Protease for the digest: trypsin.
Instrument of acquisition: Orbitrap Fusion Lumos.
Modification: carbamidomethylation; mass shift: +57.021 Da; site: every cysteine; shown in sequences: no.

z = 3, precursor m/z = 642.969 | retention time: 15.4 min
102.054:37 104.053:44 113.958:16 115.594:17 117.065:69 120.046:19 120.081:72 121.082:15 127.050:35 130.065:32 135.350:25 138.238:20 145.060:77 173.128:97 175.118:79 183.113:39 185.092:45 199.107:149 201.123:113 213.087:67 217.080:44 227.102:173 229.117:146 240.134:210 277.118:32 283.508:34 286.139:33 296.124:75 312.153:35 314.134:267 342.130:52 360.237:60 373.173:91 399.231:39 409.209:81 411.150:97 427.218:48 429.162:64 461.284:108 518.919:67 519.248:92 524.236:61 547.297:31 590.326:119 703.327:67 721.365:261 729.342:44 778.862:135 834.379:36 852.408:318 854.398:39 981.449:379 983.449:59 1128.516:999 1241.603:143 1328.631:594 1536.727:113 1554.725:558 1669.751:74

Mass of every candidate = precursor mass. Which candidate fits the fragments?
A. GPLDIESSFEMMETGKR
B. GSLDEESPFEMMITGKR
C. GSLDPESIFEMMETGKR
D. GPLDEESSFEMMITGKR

C, peptide GSLDPESIFEMMETGKR. Matches among the b and y ions: 8 for A, 7 for B, 15 for C and 3 for D.

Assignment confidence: high
Assigned peaks: 102.054 [E immonium]; 104.053 [M immonium]; 117.065 [a2]; 120.081 [F immonium]; 127.050 [b2-H2O]; 145.060 [b2]; 173.128 [internal SL-CO]; 175.118 [y1]; 183.113 [internal SL-H2O]; 185.092 [internal DP-CO]; 199.107 [internal PE-CO]; 201.123 [internal SL]; 213.087 [internal DP]; 217.080 [internal ES]; 227.102 [internal PE]; 229.117 [internal LD]; 240.134 [b3-H2O]; 277.118 [internal FE]; 296.124 [internal PES-H2O]; 314.134 [internal PES]; 342.130 [internal DPE]; 360.237 [y3]; 373.173 [b4]; 427.218 [internal PESI]; 429.162 [internal DPES]; 461.284 [y4]; 590.326 [y5]; 703.327 [internal PESIFE]; 721.365 [y6]; 729.342 [y12^2]; 852.408 [y7]; 981.449 [y8]; 1128.516 [y9]; 1241.603 [y10]; 1328.631 [y11]; 1536.727 [y13-H2O]; 1554.725 [y13]; 1669.751 [y14]